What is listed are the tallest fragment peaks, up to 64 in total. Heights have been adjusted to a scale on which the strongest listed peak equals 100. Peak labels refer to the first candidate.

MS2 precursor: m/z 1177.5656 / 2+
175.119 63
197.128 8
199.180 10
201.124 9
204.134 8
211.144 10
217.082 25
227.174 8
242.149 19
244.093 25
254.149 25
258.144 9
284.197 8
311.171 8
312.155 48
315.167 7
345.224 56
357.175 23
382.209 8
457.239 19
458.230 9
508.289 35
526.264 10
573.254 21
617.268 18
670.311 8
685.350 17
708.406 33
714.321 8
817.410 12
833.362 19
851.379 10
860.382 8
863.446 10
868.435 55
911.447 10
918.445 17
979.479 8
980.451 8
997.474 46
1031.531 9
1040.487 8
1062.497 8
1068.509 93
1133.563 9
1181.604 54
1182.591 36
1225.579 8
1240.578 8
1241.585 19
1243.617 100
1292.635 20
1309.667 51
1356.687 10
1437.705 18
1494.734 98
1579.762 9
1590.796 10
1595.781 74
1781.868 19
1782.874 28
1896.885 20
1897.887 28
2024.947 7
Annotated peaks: 175.12 = y1, 345.22 = y3, 508.29 = y4, 708.41 = y6, 868.44 = y7, 997.47 = y8, 1068.51 = y9, 1181.60 = y10, 1309.67 = y11, 1437.71 = y12, 1494.73 = y13, 1595.78 = y14, 1781.87 = y15, 1896.89 = y16, 2024.95 = y17, 217.08 = b2, 458.23 = b4, 573.25 = b5, 860.38 = b7, 979.48 = y8-H2O, 980.45 = y8-NH3, 1292.64 = y11-NH3, 312.16 = b3-H2O, 201.12 = int. SL, 242.15 = int. IQ, 244.09 = int. QD, 357.18 = int. IQD, 1782.87 = y15 isotope, 1897.89 = y16 isotope
Putative peptide: DTIQDWTGQQLAEC[Carbamidomethyl]SLYGIR (fairly confident)
Modifications: carbamidomethylation on C14
Chemical formula: C101H156N28O35S
Calculated monoisotopic mass: 2353.1009 Da
Share of listed intensity explained: 67%
Backbone bonds with an ion: 16 of 19
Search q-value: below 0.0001
Organism: Phaeodactylum tricornutum
Neutral mass: 2353.117 Da
Order not fixed by the main ion series: D1-T2, S15-L16, G18-I19

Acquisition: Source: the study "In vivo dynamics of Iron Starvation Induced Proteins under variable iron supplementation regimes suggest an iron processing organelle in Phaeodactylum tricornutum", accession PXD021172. The analysed material came from Phaeodactylum tricornutum. Conditions of this sample: material: cells. The peptides result from digestion with trypsin. The measurements were made on Q Exactive Plus.